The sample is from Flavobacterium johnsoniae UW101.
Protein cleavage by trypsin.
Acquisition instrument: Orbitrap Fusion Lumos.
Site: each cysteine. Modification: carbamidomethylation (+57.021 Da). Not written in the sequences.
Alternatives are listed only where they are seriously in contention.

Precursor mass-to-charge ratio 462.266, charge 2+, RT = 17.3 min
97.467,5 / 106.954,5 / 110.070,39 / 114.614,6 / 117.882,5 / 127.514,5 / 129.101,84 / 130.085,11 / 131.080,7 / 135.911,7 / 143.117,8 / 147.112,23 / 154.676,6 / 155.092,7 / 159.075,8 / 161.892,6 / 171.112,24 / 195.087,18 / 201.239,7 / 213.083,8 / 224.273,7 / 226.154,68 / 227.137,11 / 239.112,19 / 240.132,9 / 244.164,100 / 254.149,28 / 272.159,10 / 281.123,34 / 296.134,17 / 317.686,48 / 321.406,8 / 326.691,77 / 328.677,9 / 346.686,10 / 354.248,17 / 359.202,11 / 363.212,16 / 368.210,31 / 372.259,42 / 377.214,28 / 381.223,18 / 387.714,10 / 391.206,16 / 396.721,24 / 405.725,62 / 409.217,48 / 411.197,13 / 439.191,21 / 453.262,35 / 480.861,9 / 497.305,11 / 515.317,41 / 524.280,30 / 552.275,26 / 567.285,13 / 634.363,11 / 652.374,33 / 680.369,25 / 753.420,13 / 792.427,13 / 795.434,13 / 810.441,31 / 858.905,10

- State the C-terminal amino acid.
  Lysine (K).

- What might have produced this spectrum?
  LGTHE(+14.02)KPK [probable]

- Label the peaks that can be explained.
  immonium H	110.070
y1-18	129.101
y1-17	130.085
internal GT-28	131.080
a2	143.117
y1	147.112
internal GT	159.075
b2	171.112
y2-18	226.154
y2-17	227.137
internal TH	239.112
y2	244.164
b3-18	254.149
b3	272.159
internal HE(+14.02)	281.123
internal GTH	296.134
y5-18^2	317.686
y5^2	326.691
y3-18	354.248
y6-18^2	368.210
y3	372.259
y6^2	377.214
a4	381.223
b4-18	391.206
y7-18^2	396.721
y7^2	405.725
b4	409.217
internal GTHE(+14.02)	439.191
parent-18^2	453.262
y4-18	497.305
y4	515.317
a5	524.280
b5	552.275
y5-18	634.363
y5	652.374
b6	680.369
y6	753.420
y7-18	792.427
y7	810.441